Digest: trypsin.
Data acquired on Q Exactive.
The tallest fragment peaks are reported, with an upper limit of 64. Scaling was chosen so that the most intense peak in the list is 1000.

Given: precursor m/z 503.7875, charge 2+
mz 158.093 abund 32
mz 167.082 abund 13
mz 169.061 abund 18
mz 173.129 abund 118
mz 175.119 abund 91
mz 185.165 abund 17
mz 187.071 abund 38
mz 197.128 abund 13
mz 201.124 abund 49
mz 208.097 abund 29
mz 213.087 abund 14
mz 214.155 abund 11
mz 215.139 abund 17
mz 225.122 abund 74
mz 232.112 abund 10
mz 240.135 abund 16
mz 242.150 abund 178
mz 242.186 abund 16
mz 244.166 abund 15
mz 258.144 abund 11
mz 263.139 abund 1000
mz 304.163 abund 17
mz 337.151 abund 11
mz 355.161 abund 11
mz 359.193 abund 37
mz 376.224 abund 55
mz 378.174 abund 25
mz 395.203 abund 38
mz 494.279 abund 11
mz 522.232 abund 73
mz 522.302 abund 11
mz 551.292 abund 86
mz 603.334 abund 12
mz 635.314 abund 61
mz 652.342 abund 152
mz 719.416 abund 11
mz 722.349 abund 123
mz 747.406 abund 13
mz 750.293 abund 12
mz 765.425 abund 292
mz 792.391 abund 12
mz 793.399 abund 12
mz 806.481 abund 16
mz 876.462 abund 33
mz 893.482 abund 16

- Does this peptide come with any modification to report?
  No, none to report.

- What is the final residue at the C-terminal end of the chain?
  Arginine (R).

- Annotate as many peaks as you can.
  175.119 [y1 +R], 395.203 [y3 +GY], 551.292 [y5 +GV], 652.342 [y6 +T], 765.425 [y7 +L], 893.482 [y8 +Q], 242.150 [b2 +LQ], 158.093 [y1-NH3], 378.174 [y3-NH3], 635.314 [y6-NH3], 747.406 [y7-H2O], 876.462 [y8-NH3], 225.122 [b2-NH3], 214.155 [a2], 240.135 [internal-TGV-H2O], 258.144 [internal-TGV]

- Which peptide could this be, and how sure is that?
  #1 LQLTGVGYR 0.99

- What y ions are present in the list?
  y1, y3, y5, y6, y7 and y8.

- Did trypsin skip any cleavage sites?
  Missed cleavages: none.